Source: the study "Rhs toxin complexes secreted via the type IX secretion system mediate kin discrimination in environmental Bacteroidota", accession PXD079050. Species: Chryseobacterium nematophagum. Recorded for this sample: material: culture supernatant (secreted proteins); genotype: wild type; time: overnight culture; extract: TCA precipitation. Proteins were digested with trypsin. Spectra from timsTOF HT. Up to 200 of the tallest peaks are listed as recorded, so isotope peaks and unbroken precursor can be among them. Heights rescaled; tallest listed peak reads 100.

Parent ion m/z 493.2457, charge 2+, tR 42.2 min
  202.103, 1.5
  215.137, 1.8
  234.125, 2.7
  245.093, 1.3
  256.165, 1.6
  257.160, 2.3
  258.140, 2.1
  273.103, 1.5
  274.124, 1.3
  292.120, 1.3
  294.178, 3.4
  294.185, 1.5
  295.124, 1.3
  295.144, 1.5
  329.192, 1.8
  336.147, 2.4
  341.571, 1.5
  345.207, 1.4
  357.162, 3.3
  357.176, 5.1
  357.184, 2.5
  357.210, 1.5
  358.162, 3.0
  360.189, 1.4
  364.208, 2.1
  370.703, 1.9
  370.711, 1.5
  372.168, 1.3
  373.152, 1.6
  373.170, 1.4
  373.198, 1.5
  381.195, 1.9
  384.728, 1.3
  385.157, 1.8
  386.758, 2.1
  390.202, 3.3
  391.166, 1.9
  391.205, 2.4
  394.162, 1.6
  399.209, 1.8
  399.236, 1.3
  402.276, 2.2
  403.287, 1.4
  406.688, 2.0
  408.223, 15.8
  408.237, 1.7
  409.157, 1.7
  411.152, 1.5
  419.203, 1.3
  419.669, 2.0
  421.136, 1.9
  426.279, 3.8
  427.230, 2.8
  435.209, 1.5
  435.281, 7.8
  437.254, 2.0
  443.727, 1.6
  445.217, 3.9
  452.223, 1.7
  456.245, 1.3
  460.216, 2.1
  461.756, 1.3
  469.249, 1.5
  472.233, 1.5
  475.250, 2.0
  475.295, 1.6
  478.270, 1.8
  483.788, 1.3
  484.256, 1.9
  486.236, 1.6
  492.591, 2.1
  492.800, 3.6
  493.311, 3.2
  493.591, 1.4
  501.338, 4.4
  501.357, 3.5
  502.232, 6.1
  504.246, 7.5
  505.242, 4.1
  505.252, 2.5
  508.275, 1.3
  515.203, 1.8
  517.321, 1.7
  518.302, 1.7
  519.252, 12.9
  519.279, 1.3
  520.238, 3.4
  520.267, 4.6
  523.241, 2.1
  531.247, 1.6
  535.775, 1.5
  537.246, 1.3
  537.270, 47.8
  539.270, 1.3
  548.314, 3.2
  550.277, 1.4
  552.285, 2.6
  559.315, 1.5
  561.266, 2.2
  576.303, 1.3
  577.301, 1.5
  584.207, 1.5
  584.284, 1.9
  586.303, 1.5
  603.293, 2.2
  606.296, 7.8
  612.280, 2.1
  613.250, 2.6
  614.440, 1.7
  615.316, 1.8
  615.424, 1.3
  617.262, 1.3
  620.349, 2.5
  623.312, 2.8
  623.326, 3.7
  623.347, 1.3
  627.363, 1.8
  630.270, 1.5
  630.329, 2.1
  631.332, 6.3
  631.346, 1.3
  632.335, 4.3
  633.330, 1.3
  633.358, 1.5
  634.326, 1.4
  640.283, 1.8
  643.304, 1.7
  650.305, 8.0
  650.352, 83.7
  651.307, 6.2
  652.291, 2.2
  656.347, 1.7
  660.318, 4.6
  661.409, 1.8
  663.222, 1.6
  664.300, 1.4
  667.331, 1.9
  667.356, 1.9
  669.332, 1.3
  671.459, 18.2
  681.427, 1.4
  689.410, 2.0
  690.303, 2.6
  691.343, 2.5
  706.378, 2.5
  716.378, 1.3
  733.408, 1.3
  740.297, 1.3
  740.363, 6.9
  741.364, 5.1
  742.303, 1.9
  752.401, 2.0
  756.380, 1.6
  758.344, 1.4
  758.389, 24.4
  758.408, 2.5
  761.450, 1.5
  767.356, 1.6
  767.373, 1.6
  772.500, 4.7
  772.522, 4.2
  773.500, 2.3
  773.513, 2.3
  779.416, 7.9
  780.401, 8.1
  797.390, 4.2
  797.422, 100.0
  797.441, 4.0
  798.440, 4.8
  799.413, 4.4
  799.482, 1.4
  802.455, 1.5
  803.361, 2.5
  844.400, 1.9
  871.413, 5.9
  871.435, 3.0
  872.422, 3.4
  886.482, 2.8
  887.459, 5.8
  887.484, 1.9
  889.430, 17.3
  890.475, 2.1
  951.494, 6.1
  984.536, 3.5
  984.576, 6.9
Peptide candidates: {"GMFLENFK": "99%"}
Precursor error: +3.0 ppm
Explained intensity: 40%
Cleavages seen: 5 of 7
Protein match: Gliding motility lipoprotein GldJ (gldJ, A0A3M7TE84)
Location: 304-311
Observed mass: 984.477 Da
Labelled peaks: [(294.178, "y2"), (357.176, "int(LEN)"), (390.202, "y6-H2O(2+)"), (399.209, "y6(2+)"), (408.223, "y3"), (504.246, "int(FLEN)"), (505.252, "int(FLEN) 13C"), (519.252, "y4-H2O"), (520.238, "y4-NH3"), (537.270, "y4"), (633.330, "y5-NH3"), (650.352, "y5"), (779.416, "y6-H2O"), (780.401, "y6-NH3"), (797.422, "y6")]